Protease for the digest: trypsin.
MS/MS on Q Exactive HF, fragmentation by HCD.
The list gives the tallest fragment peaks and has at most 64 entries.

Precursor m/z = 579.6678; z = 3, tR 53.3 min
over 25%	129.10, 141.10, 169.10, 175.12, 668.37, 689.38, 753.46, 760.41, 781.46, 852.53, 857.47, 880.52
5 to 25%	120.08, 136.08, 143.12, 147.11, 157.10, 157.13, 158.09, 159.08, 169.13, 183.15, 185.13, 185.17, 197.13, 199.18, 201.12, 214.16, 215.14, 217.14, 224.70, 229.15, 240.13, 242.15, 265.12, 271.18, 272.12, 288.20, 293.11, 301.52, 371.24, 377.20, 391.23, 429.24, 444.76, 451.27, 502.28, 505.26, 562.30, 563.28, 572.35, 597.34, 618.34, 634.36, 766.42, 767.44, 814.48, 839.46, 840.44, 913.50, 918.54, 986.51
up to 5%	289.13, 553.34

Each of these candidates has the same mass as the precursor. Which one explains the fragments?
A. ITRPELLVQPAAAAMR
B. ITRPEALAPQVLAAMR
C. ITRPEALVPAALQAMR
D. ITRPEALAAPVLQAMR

Selected: C, ITRPEALVPAALQAMR. Ion matches (b and y): 5 for A, 8 for B, 15 for C and 10 for D.

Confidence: 99%
Fragment ions: 141.10 -> int(PA-CO), 157.13 -> int(AL-CO), 158.09 -> y1-NH3, 169.10 -> int(PA), 175.12 -> y1, 185.13 -> int(AL), 197.13 -> b2-H2O, 214.16 -> int(LQ-CO), 215.14 -> b2, 240.13 -> int(PAA), 242.15 -> int(LQ), 289.13 -> y2-NH3, 371.24 -> b3, 377.20 -> y3, 391.23 -> b7++, 429.24 -> y8++, 451.27 -> b4-NH3, 505.26 -> y4, 597.34 -> b5, 618.34 -> y5, 668.37 -> b6, 689.38 -> y6, 753.46 -> a7, 760.41 -> y7, 781.46 -> b7, 840.44 -> y8-NH3, 852.53 -> a8, 857.47 -> y8, 880.52 -> b8